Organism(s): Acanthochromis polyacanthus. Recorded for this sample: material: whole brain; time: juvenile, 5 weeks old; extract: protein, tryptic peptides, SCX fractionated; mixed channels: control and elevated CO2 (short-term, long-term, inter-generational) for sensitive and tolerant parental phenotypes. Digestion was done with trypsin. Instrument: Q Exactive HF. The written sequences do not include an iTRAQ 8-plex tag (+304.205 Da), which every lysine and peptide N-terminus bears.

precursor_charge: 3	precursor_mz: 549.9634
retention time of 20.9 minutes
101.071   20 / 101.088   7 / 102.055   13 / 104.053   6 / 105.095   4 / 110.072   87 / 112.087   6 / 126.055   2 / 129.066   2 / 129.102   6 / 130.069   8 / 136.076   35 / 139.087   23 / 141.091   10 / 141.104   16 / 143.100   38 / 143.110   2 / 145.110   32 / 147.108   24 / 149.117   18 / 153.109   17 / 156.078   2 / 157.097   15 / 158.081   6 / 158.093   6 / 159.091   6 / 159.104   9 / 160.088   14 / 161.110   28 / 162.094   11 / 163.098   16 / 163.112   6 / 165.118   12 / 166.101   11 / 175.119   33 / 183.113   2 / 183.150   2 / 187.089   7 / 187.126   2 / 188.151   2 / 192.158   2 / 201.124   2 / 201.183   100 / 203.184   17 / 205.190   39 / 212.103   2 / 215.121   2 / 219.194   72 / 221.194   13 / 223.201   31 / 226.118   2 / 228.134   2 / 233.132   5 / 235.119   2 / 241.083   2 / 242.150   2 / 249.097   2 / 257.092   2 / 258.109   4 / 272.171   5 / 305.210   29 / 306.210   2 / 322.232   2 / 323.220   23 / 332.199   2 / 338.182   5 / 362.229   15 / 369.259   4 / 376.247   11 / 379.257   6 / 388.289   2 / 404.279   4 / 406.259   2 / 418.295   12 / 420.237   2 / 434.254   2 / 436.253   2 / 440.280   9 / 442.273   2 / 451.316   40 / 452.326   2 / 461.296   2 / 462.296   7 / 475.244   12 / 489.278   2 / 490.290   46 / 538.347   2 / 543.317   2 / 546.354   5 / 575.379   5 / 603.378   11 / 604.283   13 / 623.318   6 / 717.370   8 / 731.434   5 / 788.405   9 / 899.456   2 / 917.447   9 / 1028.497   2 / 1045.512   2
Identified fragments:
- Q immonium, 101.07
- E immonium, 102.06
- H immonium, 110.07
- R-NH3 immonium, 112.09
- Y immonium, 136.08
- y1-NH3, 158.09
- y1, 175.12
- intact tag, 305.21
- y2, 338.18
- b1, 362.23
- a2, 462.30
- y3, 475.24
- b2, 490.29
- a3, 575.38
- b3, 603.38
- y4, 604.28
- y5, 717.37
- b4, 731.43
- y6, 788.41
- y7, 917.45
- y8, 1045.51
Match: GQLQEAIEHYR
Match confidence: confident, 99%
Formula: C65[13C]7H114N21[15N]O22
Calculated mass: 1646.8683 Da
Error: +0.0 ppm
Intensity explained: 31%
Bond coverage: 10 of 10
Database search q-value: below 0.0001
From protein: UDP-N-acetylglucosamine--peptide N-acetylglucosaminyltransferase 110 kDa subunit (A0A3Q1EM85)
Taxon: Acanthochromis polyacanthus
Residues whose order the peaks leave open: none